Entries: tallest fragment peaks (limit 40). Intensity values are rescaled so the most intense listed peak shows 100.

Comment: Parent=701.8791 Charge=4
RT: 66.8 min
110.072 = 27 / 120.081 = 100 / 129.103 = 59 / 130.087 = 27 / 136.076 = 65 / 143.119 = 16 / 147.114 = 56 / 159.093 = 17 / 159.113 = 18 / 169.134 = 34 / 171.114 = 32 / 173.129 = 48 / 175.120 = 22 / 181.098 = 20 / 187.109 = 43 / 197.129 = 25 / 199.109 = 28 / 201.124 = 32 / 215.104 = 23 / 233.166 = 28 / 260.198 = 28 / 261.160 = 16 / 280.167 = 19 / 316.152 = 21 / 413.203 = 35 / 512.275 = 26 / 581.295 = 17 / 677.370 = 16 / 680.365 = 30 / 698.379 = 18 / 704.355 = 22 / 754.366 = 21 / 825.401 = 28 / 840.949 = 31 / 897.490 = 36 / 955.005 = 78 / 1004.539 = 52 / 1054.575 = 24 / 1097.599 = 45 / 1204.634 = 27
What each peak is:
* 147.11 = y1 +K
* 260.20 = y2 +I
* 754.37 = y6
* 825.40 = y7 +A
* 413.20 = y7^2
* 840.95 = y14^2
* 897.49 = y15^2 +L
* 955.01 = y16^2 +D
* 1004.54 = y17^2 +V
* 1097.60 = y19^2 +SV
* 1204.63 = y21^2 +DV
* 197.13 = b2 +VP
* 512.28 = b5 +TVD
* 698.38 = b7 +VS
* 129.10 = y1-H2O
* 130.09 = y1-NH3
* 280.17 = b3-H2O
* 680.37 = b7-H2O
* 169.13 = a2
* 159.11 = VS-CO internal
* 171.11 = PT-CO internal
* 173.13 = TV-CO internal
* 181.10 = PT-H2O internal
* 187.11 = VS internal
* 199.11 = PT internal
* 201.12 = TV internal
* 215.10 = VD internal
* 316.15 = TVD internal
* 136.08 = imm Y
Best hit: VPTVDVSVVDLTVRLEKEASYDEIK
Chance of being right: 99%
Formula: C124H206N30O43; Matched intensity: 77%; Measured neutral mass: 2803.487 Da; Residues the ladder does not order: V1-P2, T3-V4, T12-E18, S20-E23

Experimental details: Enzyme used for proteolysis: trypsin. Fragmentation was done with HCD.